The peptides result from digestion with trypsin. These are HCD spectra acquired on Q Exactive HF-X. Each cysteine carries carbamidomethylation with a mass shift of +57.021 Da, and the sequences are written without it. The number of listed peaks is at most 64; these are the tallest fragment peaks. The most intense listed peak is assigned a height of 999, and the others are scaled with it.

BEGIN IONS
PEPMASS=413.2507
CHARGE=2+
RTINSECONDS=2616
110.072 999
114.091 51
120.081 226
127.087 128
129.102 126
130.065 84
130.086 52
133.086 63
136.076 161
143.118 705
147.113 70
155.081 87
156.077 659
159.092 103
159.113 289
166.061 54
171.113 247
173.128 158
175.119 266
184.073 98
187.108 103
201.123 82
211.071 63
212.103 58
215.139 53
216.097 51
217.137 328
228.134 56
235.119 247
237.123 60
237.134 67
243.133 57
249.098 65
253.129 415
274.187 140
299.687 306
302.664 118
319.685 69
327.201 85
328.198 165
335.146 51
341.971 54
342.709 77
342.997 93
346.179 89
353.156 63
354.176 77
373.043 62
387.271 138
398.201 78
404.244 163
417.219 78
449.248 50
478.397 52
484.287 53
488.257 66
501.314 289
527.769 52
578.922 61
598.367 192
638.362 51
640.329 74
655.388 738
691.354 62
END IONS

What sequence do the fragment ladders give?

The precursor has m/z 413.2507 and charge 2+, which gives a neutral mass of 824.487 Da.

y ladder (C-terminus first), start = water + proton (19.018):
y1 175.119: +156.101 = R
y2 274.187: +99.068 = V
y3 387.271: +113.084 = L/I
y4 501.314: +114.043 = N
y5 598.367: +97.053 = P
y6 655.388: +57.021 = G
Difference between MH+ and the last y ion: 170.11 = tentatively A + V, or G + L/I, order unknown

The b-ion series, read from the N-terminus, with a start of 1.007 (one proton):
b2 171.113: +170.106 = tentatively A + V, or G + L/I, order unknown
b3 228.134: +57.021 = G

That gives [gap 170.106]GPNLVR; these steps do not settle the rest. L stands for leucine or isoleucine, which have the same mass.

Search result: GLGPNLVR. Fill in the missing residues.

170.106: GL, 170.106 by calculation
Whole peptide: calculated 824.487 Da, measured 824.487.

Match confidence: very strong, 99%
Fragment assignments:
| m/z | ion |
|---|---|
| 655.388 | y6 |
| 143.118 | a2 |
| 299.687 | y5++ |
| 501.314 | y4 |
| 175.119 | y1 |
| 171.113 | b2 |
| 598.367 | y5 |
| 328.198 | y6++ |
| 404.244 | prec-H2O++ |
| 274.187 | y2 |
| 387.271 | y3 |
| 327.201 | int. NLV |
| 319.685 | y6-NH3++ |
| 228.134 | b3 |
| 484.287 | y4-NH3 |
| 638.362 | y6-NH3 |